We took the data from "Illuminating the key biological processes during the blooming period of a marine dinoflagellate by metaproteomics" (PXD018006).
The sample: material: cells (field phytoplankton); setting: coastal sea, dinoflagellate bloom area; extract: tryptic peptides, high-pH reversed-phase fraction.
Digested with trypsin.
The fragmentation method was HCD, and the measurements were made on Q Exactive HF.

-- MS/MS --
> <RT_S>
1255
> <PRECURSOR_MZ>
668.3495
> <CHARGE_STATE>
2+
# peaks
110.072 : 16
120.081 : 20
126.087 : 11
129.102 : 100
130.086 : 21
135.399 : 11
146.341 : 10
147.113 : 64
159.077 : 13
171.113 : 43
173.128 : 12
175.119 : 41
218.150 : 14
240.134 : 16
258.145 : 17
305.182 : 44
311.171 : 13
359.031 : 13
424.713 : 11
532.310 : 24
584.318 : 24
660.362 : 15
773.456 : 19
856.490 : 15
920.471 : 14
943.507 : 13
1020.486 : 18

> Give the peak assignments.
- 147.113: y1
- 218.150: y2
- 305.182: y3
- 532.310: y5
- 660.362: y6
- 773.456: y7
- 171.113: b2
- 258.145: b3
- 129.102: y1-H2O
- 130.086: y1-NH3
- 856.490: y8-CH4SO
- 240.134: b3-H2O
- 311.171: b4-H2O
- 159.077: SA internal

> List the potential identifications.
#1 IGSASM[Oxidation]LQVQSAK (99%)

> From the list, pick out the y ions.
y1, y2, y3, y5, y6 and y7.

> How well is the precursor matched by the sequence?
The mass error is -1.5 ppm, as the calculated m/z is 668.3505.

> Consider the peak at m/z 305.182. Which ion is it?
You are looking at y3 at m/z 305.182, which corresponds to the last 3 residues (SAK), charge 1+.

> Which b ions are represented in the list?
b2 and b3.